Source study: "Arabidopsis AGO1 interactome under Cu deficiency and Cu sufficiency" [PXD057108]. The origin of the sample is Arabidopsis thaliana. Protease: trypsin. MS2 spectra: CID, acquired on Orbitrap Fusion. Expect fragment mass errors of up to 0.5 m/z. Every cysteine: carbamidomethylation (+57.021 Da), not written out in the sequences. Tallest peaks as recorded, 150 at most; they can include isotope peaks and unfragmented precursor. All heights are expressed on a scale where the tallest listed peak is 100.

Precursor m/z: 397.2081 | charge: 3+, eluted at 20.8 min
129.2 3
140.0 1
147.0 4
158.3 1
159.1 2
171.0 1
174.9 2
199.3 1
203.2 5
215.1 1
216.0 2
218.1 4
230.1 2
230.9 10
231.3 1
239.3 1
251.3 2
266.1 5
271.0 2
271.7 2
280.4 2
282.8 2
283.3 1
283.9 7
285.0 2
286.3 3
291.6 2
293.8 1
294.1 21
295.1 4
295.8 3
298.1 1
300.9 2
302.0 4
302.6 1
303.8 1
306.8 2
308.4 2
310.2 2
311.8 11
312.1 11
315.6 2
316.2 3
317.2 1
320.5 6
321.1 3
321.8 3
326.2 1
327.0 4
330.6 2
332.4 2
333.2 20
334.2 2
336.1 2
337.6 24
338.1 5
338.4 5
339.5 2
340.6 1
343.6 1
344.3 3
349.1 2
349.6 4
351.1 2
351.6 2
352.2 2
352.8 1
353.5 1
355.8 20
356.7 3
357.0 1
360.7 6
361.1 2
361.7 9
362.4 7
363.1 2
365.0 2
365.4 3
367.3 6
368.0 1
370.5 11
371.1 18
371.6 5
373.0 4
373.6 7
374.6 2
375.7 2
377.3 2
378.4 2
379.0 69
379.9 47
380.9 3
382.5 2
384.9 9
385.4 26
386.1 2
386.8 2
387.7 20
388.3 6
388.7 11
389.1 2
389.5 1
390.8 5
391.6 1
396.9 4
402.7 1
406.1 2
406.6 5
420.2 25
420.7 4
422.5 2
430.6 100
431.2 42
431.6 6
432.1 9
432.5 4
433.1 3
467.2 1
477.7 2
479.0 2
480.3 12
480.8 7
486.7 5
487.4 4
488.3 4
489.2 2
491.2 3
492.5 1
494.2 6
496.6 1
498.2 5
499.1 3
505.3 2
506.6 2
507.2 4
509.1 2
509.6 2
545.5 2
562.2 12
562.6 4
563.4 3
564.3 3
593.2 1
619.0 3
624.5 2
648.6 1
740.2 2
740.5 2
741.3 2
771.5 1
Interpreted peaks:
147.0 → y1
218.1 → y2
333.2 → y3
337.6 → y6++
430.6 → y8++
480.3 → y9++
230.9 → b2
312.1 → b3-H2O
370.5 → b7-H2O++
420.2 → b8-H2O++
ID: ETVGENKVDAK
P(correct): 99%
Mods: none
Molecular formula: C49H84N14O20
Share of listed intensity explained: 25%
Cleavages seen: 6 of 10
Precursor neutral mass: 1188.602 Da